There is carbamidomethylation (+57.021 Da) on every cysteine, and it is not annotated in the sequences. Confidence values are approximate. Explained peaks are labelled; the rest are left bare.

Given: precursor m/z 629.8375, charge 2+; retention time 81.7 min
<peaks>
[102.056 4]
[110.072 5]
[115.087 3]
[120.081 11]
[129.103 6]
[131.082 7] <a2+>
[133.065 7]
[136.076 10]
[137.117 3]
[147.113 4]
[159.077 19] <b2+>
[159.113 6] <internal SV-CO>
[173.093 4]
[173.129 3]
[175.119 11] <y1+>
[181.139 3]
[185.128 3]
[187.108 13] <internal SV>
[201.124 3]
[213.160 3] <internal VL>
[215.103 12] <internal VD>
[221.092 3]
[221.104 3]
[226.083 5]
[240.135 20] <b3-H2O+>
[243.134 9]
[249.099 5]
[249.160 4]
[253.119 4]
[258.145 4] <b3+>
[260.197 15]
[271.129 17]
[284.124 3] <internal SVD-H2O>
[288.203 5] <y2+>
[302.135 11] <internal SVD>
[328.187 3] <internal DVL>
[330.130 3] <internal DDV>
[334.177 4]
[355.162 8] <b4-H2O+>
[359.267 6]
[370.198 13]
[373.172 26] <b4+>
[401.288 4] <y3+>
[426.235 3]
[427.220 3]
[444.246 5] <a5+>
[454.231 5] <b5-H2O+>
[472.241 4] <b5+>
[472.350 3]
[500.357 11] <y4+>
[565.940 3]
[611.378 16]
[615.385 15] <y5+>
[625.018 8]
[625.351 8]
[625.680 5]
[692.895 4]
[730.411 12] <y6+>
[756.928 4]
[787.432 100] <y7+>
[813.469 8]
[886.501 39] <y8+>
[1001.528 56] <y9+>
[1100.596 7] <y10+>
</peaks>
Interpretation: ASVDVGDDVLLR, 0.99
Modifications: none | Chemical formula: C53H91N15O20 | Matched intensity: 65% | Bond coverage: 10 of 11 | Source protein: High affinity nerve growth factor receptor (NTRK1, P04629) | Position in protein: 203-214 | Protein's organism: Homo sapiens | Measured neutral mass: 1257.660 Da | Residues whose order the peaks leave open: A1-S2

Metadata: The sample was taken from Homo sapiens. Experimental condition: strain: SH-SY5Y; material: cells; genotype: tetracycline-inducible TrkA expression, induced; treatment: NGF, unstimulated control (SILAC mix); method: Q Exactive, triple SILAC labelling; extract: TrkA interactome pull-down; silac time points: 0, 5, 10 min. Frag. method: HCD.